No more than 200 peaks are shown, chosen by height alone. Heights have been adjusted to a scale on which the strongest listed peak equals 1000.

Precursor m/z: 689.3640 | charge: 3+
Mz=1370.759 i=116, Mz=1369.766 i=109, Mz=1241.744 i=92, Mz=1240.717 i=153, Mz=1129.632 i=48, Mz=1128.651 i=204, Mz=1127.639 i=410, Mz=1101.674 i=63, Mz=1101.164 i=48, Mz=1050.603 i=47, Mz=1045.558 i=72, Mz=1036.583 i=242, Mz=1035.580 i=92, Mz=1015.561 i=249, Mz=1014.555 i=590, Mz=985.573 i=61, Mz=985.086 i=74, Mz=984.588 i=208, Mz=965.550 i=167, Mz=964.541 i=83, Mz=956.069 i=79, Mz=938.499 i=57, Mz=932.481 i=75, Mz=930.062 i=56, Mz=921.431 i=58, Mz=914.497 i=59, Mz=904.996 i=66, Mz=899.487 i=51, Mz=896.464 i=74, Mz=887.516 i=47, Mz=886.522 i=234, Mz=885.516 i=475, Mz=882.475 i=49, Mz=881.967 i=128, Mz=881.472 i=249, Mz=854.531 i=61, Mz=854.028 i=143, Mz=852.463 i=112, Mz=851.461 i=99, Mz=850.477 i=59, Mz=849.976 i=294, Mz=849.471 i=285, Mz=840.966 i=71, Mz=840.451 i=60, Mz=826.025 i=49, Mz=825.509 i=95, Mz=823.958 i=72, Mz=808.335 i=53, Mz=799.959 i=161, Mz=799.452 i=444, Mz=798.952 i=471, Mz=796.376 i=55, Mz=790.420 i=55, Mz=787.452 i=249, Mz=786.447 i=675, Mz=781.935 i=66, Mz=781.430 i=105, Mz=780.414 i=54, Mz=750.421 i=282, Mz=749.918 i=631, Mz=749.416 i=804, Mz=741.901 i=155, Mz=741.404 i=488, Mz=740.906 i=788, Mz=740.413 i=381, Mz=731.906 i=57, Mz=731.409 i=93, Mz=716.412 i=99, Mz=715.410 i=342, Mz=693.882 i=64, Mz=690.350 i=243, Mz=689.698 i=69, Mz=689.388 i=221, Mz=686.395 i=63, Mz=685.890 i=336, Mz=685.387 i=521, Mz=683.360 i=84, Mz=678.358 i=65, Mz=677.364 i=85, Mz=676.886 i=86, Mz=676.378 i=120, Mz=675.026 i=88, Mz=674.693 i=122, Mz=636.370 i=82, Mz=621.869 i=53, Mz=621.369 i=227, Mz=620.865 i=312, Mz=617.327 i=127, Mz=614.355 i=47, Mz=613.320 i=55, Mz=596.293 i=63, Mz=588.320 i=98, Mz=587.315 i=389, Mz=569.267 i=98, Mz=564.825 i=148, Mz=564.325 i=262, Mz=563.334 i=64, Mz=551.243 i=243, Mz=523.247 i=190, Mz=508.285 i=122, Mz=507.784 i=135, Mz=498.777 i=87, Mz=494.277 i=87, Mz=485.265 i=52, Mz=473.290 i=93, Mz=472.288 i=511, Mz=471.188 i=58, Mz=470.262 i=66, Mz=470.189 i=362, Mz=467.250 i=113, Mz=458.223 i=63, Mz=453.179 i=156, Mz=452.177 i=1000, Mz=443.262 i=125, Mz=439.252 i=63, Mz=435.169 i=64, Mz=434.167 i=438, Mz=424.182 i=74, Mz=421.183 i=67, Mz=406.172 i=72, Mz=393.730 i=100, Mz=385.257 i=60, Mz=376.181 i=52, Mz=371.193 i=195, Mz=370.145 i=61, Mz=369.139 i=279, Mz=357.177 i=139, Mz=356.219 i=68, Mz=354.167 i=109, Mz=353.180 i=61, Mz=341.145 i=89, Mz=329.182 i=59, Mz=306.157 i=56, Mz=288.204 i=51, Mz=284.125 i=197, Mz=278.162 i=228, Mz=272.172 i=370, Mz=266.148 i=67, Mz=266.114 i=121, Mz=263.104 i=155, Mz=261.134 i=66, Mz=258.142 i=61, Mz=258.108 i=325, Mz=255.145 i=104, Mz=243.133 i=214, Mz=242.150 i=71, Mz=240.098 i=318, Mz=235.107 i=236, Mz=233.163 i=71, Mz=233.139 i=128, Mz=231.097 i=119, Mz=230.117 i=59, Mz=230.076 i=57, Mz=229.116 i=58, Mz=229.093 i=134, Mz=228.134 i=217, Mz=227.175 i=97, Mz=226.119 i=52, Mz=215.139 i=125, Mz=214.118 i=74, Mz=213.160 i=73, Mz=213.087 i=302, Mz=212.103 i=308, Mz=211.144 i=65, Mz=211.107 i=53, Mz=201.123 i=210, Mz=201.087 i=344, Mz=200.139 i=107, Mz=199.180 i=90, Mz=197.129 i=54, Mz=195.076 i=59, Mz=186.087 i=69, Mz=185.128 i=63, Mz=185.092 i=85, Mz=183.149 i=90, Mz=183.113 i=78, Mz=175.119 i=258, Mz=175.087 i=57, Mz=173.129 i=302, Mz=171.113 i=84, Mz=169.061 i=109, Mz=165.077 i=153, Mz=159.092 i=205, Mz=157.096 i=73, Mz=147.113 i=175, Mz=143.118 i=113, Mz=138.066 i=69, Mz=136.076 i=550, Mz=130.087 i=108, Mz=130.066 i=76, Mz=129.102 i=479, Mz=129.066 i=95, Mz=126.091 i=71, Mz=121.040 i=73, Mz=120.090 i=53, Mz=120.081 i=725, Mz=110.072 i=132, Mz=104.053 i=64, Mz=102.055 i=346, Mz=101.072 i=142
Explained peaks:
101.072  imm(Q)
102.055  imm(E)
129.066  int GA
143.118  int VA-28
169.061  b2
171.113  int VA
173.129  int TV-28
175.119  y1
183.113  int TV-18
183.149  int IP-28
199.180  int LL-28
200.139  int AK
201.087  int AE
201.123  int TV
211.144  int IP
212.103  a3
213.087  int ET-18
215.139  int EL-28
227.175  int LL
228.134  y4-17(2+)
231.097  int ET
240.098  b3
243.133  int EL
255.145  y2-17
258.108  int QE
272.172  y2
329.182  int TVQ
341.145  a4
353.180  int QEL-18
356.219  int ELL
357.177  int VQE
369.139  b4
370.145  b4 M+1
371.193  int QEL
385.257  y3
393.730  y7(2+)
443.262  y8(2+)
452.177  b5-18
453.179  b5-18 M+1
458.223  int ETVQ
470.189  b5
470.262  int VQEL
471.188  b5 M+1
472.288  y4
473.290  y4 M+1
498.777  y9-18(2+)
507.784  y9(2+)
508.285  y9(2+) M+1
551.243  b6-18
564.325  y10(2+)
564.825  y10(2+) M+1
587.315  y5
588.320  y5 M+1
620.865  y11(2+)
621.369  y11(2+) M+1
621.869  y11(2+) M+2
676.378  y12-18(2+)
683.360  precursor-18(3+)
685.387  y12(2+)
685.890  y12(2+) M+1
686.395  y12(2+) M+2
715.410  y6
716.412  y6 M+1
740.413  y13-18(2+)
740.906  y13-17(2+)
741.404  y13-17(2+) M+1
741.901  y13-17(2+) M+2
749.416  y13(2+)
749.918  y13(2+) M+1
750.421  y13(2+) M+2
786.447  y7
787.452  y7 M+1
798.952  y14(2+)
799.452  y14(2+) M+1
799.959  y14(2+) M+2
840.966  y15-17(2+)
849.471  y15(2+)
849.976  y15(2+) M+1
850.477  y15(2+) M+2
885.516  y8
886.522  y8 M+1
904.996  y16-18(2+)
921.431  b9-18
1014.555  y9
1015.561  y9 M+1
1127.639  y10
1128.651  y10 M+1
1240.717  y11
1369.766  y12
1370.759  y12 M+1
Top hit: (-17.03)-QGAETVQELLEVAKDSIPR 99%
Error: +0.5 ppm
Matched intensity: 64%
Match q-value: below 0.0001
Protein's organism: Mus musculus
Precursor neutral mass: 2065.070 Da
Residues the ladder does not order: Q1-G2

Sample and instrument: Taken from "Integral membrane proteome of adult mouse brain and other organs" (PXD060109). Source species: Mus musculus. Conditions of this sample: genotype: wild type; material: kidney; extract: integral membrane fraction (carbonate-extracted); time: adult. Protein digestion was performed with trypsin.